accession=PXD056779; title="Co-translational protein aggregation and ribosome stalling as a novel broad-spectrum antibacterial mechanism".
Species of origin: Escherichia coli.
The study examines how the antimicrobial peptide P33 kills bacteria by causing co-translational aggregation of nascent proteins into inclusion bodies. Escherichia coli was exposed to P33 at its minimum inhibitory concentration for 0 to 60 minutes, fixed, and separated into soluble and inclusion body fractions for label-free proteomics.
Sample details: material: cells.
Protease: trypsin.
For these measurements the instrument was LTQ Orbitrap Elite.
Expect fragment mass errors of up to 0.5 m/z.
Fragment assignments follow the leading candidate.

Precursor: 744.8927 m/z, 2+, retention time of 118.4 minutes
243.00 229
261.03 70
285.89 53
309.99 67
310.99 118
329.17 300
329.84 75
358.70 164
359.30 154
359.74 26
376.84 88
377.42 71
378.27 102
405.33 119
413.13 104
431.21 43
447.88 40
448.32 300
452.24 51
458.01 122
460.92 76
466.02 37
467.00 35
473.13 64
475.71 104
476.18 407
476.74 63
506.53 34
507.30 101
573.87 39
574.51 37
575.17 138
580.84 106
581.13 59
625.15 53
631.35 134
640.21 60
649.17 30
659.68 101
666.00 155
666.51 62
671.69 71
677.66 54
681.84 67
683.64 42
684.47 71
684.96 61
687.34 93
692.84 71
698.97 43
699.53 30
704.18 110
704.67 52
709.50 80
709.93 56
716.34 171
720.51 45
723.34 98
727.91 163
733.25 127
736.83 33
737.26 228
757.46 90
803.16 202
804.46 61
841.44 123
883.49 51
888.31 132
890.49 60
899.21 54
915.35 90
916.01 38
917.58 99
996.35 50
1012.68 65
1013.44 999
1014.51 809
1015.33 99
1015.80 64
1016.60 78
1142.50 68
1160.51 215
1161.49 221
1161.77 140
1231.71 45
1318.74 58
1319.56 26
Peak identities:
309.99	y2 +YK
473.13	y3 +Y
631.35	y5 +GT
1013.44	y9
507.30	y9²⁺
1160.51	y10 +F
580.84	y10²⁺
1231.71	y11 +A
1318.74	y12 +S
659.68	y12²⁺
709.50	y13²⁺ +V
329.17	b4
476.18	b5 +F
757.46	b8 +PIA
915.35	b10 +TG
1016.60	b11 +T
996.35	y9-NH3
1142.50	y10-H2O
1161.49	b12-H2O
1014.51	y9+i
1319.56	y12+i
Top candidate: AVSAFPIATGTYYK (prob. 0.99)
Calculated mass: 1487.7660 Da; Precursor error: +3.2 ppm; Share of listed intensity explained: 42%; Bond coverage: 10 of 13; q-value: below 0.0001; From protein: Uncharacterized protein YphG (yphG, P76585); Protein's organism: Escherichia coli; Measured neutral mass: 1487.771 Da; Order not shown by the fragments: P6-A8, Y13-K14